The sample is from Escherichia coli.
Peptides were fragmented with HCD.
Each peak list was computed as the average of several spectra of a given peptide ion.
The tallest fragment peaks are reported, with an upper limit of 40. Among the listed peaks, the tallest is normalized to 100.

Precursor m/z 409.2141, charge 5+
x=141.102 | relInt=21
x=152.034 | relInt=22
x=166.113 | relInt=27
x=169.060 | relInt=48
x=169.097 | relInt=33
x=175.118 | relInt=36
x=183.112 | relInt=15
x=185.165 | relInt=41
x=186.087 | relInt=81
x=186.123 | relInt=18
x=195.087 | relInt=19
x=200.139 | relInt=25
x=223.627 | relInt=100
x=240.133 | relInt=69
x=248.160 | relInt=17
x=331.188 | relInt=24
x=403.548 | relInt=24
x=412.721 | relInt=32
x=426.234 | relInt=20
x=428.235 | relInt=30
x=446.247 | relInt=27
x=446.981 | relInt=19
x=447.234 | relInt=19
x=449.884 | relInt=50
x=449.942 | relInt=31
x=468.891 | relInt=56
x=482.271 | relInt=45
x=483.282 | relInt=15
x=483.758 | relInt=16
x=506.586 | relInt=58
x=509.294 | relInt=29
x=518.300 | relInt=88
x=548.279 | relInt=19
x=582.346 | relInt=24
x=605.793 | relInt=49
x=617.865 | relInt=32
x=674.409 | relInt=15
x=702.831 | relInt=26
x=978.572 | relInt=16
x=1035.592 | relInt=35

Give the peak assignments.
175.12 y1+, 166.11 y2++, 446.25 y3+, 223.63 y3++, 331.19 y5++, 412.72 y6++, 483.76 y8++, 548.28 y9++, 605.79 y10++, 449.88 y11+++, 702.83 y12++, 468.89 y12+++, 506.59 y13+++, 426.23 b4+, 428.24 y3-H2O+, 240.13 b2-H2O+, 169.10 b3-H2O++, 195.09 int GH

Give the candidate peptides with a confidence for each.
EKPAVLGHDEAAYSKN(deam)RR [0.99]

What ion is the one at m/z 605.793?
You are looking at y10++ at m/z 605.793, which corresponds to the last 10 residues (DEAAYSKNRR), charge 2+.

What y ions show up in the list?
y1, y2, y3, y5, y6, y8, y9, y10, y11, y12 and y13.

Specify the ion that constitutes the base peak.
m/z 223.627 is labelled y3++, which refers to the last 3 residues (NRR), charge 2+.